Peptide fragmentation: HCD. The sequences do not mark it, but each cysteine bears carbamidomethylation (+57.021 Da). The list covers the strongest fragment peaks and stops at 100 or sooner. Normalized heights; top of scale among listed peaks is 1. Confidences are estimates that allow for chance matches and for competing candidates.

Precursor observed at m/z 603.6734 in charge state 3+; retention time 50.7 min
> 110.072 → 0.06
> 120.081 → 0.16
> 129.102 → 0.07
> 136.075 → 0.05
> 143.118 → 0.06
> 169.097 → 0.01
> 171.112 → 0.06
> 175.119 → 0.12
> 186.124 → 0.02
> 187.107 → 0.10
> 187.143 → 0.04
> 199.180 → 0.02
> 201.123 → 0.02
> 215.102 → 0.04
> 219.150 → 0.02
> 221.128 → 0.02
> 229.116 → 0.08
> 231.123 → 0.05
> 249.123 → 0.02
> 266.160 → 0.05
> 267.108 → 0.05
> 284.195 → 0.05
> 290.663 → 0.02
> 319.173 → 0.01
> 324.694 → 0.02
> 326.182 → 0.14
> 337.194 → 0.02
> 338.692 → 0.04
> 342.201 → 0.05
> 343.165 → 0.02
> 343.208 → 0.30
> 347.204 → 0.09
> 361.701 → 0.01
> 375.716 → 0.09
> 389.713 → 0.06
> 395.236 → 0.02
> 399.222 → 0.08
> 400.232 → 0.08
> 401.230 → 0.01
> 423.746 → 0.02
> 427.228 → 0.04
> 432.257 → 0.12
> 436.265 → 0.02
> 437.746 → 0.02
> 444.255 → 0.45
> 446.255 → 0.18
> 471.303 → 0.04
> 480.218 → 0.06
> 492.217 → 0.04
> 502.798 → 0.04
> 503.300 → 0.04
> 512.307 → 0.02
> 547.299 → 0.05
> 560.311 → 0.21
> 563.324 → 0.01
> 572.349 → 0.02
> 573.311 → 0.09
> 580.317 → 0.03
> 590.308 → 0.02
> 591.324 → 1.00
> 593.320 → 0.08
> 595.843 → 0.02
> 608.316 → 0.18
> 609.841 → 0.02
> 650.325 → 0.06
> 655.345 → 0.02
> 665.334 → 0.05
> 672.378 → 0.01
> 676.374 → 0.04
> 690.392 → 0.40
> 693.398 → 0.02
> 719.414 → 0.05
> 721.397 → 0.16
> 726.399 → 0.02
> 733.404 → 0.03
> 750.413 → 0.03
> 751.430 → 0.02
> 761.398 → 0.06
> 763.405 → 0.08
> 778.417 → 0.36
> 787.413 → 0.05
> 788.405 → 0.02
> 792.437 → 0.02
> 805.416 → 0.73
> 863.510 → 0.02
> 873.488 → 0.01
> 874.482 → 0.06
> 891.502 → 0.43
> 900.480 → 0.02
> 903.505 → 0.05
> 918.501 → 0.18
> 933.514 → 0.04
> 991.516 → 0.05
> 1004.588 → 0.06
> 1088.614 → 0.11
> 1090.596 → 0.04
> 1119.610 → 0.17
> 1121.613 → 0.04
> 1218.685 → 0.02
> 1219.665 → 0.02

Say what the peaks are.
175.119 y1
343.208 y3
444.255 y4
591.324 y5
690.392 y6
805.416 y7
918.501 y8
1088.614 y10
266.160 b2
608.316 b5
721.397 b6
778.417 b7
389.713 b7++
891.502 b8
446.255 b8++
1004.588 b9
502.798 b9++
1119.610 b10
560.311 b10++
1218.685 b11
609.841 b11++
326.182 y3-NH3
427.228 y4-NH3
573.311 y5-H2O
672.378 y6-H2O
787.413 y7-H2O
492.217 b4-NH3
590.308 b5-H2O
761.398 b7-NH3
873.488 b8-H2O
874.482 b8-NH3
437.746 b8-NH3++
580.317 a5
693.398 a6
863.510 a8
143.118 internal-IG-CO
169.097 internal-PA
171.112 internal-IG
187.107 internal-DV-CO
201.123 internal-LD-CO
215.102 internal-DV
221.128 internal-FT-CO
229.116 internal-LD
249.123 internal-FT
267.108 internal-HE
284.195 internal-IGL
342.201 internal-LLD
399.222 internal-GLLD
480.218 internal-HENV
110.072 imm. H
120.081 imm. F
503.300 b9++ isotope

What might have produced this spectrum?
KHENVIGLLDVFTPAR
Confidence: 0.99

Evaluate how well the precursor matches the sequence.
Since the calculated m/z is 603.6721, the error works out to +2.2 ppm.